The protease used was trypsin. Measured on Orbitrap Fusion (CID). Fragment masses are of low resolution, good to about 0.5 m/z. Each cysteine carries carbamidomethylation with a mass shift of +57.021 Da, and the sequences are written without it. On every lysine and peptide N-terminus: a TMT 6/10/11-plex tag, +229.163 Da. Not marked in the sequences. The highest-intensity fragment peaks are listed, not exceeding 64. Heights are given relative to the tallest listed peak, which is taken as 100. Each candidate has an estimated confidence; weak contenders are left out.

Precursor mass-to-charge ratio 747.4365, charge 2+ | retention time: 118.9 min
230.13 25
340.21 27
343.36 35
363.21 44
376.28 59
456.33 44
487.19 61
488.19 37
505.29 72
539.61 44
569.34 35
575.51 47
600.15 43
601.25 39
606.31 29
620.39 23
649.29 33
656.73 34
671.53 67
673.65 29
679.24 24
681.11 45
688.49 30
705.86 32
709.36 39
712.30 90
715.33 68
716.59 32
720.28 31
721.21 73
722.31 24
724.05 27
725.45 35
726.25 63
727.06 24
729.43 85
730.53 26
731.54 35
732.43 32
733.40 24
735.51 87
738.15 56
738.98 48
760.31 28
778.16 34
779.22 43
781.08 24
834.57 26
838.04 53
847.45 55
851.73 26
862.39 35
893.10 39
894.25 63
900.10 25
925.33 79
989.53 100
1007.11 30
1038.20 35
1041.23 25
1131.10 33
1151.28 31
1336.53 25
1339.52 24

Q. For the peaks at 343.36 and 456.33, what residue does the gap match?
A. Spacing 112.97 -> leucine or isoleucine (L/I), residue mass 113.08.

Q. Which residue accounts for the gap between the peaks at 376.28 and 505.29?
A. The match is glutamate (E): gap 129.01, residue mass 129.04.

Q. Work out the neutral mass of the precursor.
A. 1492.858 Da, where the mass equals 2 times (m/z − 1.00728).

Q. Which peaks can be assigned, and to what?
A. 376.28 -> y1 +K, 505.29 -> y2 +E, 620.39 -> y3 +D, 925.33 -> y6 +SSM, 343.36 -> b1 +L, 456.33 -> b2 +L, 569.34 -> b3 +L, 989.53 -> b7, 725.45 -> b5-H2O, 738.15 -> precursor-H2O²⁺

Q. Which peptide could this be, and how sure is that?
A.
1) LLLSSMDEK - 0.99

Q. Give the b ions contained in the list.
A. b1, b2, b3 and b7.

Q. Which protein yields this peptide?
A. Integrin alpha-9 (ITGA9, Q13797), residues 635 to 643.

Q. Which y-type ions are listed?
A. y1, y2, y3 and y6.